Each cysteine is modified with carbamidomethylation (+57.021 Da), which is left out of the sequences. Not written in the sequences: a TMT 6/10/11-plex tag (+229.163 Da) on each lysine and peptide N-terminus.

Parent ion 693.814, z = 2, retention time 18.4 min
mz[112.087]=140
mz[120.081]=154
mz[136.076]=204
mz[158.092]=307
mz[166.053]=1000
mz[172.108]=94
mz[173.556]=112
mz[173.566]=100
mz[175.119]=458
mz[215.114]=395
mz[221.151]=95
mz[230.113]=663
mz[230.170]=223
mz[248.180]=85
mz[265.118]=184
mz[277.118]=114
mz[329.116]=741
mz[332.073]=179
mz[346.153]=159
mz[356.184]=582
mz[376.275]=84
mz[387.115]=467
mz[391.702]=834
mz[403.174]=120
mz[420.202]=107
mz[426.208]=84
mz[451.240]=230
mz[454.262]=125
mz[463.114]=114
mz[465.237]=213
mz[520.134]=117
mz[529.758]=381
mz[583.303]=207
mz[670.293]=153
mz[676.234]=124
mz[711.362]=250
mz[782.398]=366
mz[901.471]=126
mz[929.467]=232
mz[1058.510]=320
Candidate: SHEQAFEYM[Oxidation] [0.99]
Mods: oxidation on M9
Theoretical neutral mass: 1385.6125 Da
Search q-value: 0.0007
Protein: Enolase (eno, A0A6P1ZJP1)
Location: 214-222
Taxon: Oceanidesulfovibrio marinus
Measured neutral mass: 1385.613 Da
Fragment annotation: y1 166.05; y2 329.12; b2 454.26; b3 583.30; b4 711.36; b4++ 356.18; b5 782.40; b5++ 391.70; b6 929.47; b6++ 465.24; b7 1058.51; b7++ 529.76; y2-CH4SO 265.12; a6 901.47; internal FE 277.12; immonium F 120.08; immonium Y 136.08; cleaved tag 230.17

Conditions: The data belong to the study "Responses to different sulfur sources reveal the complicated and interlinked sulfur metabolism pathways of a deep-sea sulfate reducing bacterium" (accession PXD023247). The sample derives from Oceanidesulfovibrio marinus. Conditions of this sample: run type: fraction series; strain: CS1; material: cells. Protease used: trypsin. MS2 spectra: HCD, acquired on Q Exactive Plus.